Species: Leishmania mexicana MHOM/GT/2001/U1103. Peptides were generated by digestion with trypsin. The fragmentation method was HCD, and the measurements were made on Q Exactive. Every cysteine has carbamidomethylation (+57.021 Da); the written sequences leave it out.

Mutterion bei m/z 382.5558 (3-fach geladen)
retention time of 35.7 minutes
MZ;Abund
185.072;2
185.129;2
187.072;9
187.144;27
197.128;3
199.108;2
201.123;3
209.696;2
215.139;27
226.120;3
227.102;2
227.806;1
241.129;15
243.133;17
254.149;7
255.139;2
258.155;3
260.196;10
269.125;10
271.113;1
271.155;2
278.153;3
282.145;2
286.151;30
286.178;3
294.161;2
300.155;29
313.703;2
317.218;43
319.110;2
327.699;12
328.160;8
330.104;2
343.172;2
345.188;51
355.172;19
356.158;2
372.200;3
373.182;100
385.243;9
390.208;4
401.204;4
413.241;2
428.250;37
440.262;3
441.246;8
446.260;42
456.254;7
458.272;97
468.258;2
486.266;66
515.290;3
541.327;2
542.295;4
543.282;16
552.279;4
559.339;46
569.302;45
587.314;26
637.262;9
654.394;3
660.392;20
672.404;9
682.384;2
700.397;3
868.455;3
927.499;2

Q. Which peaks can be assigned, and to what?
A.
ion	m/z
y2	260.20
y3	317.22
y4	446.26
y5	559.34
y6	660.39
b2	286.15
b3	373.18
b4	486.27
b5	587.31
b5++	294.16
b6	700.40
y4-H2O	428.25
b2-NH3	269.13
b3-H2O	355.17
b3-NH3	356.16
b4-H2O	468.26
b5-H2O	569.30
b6-H2O	682.38
b8-H2O	868.46
a2	258.16
a3	345.19
a4	458.27
a6	672.40
int. EG	187.07
int. LT-CO	187.14
int. LT-H2O	197.13
int. SL	201.12
int. LT	215.14
int. LE	243.13
int. LEG-H2O	282.15
int. LEG	300.16
int. TLEG	401.20
int. LEGI	413.24

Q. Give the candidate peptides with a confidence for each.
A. RESLTLEGIK
Probability correct: 0.99
Competing matches: none found

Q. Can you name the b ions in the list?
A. b2, b3, b4, b5 and b6.